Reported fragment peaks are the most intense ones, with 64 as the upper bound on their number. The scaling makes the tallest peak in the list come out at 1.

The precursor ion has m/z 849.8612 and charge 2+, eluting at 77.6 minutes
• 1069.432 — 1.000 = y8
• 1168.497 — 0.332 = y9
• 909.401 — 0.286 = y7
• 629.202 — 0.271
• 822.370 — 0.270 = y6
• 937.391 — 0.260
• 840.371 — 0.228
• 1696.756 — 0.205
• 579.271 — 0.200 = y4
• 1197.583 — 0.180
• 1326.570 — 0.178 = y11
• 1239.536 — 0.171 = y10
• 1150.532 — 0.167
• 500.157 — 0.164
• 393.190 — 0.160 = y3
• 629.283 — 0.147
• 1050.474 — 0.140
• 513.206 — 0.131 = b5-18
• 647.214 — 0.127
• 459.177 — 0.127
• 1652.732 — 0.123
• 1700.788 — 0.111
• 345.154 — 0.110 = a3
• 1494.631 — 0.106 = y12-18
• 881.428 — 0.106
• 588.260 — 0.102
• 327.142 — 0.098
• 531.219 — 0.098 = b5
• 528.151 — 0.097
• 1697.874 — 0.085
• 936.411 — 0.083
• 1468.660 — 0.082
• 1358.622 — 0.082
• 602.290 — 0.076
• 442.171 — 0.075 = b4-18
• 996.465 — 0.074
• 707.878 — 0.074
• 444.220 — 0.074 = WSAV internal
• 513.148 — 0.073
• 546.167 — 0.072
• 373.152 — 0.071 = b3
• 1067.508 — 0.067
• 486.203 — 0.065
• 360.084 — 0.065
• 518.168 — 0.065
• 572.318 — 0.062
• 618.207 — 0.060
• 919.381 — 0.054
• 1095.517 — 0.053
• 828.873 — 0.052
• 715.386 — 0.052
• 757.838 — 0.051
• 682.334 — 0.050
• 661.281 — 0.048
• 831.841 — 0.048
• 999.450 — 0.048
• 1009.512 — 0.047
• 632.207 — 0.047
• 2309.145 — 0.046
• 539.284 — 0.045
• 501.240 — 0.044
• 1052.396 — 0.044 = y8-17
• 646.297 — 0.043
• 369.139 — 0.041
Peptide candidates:
- GEWSAVC[Carbamidomethyl]SGWWSMR | firm, 99%
Modifications: carbamidomethylation on C7
Elemental formula: C75H103N21O21S2
Calculated mass: 1697.7079 Da
Mass error: -0.0 ppm
Explained intensity: 42%
Bonds covered: 8 of 13
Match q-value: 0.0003

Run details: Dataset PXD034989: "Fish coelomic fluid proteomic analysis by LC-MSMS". Digest: trypsin. Run on timsTOF Pro.